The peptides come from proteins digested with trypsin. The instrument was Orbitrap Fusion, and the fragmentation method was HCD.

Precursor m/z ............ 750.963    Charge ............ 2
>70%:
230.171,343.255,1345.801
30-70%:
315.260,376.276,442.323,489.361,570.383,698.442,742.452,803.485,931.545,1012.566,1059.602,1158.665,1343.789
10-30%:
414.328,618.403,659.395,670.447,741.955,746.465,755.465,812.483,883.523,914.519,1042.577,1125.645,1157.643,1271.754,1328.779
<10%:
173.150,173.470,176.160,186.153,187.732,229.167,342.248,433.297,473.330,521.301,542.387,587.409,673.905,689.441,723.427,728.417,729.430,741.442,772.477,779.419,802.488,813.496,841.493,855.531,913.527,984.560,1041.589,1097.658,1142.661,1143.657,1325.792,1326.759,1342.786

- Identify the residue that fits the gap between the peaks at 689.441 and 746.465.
  Measured gap 57.024 versus residue mass 57.021: a match to glycine (G).

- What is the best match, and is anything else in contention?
  [TMT6plex]-LVQQGGAELK[TMT6plex] 0.99

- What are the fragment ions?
  y(1) 376.28, y(2) 489.36, y(3) 618.40, y(4) 689.44, y(5) 746.47, y(6) 803.49, y(7) 931.55, y(8) 1059.60, y(9) 1158.67, b(1) 343.26, b(2) 442.32, b(3) 570.38, b(4) 698.44, b(5) 755.47, b(6) 812.48, b(7) 883.52, b(8) 1012.57, b(9) 1125.65, y(5)-NH3 729.43, y(7)-H2O 913.53, y(7)-NH3 914.52, y(8)-H2O 1041.59, y(8)-NH3 1042.58, y(8)-H2O 2+ 521.30, a(1) 315.26, a(2) 414.33, a(3) 542.39, a(4) 670.45, a(7) 855.53, a(9) 1097.66, precursor-H2O 2+ 741.96, precursor-NH3 2+ 742.45, whole tag 230.17

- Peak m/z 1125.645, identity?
  m/z 1125.645 corresponds to b(9), i.e. the first 9 residues (LVQQGGAEL), charge 1+.

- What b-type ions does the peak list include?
  b1, b2, b3, b4, b5, b6, b7, b8 and b9.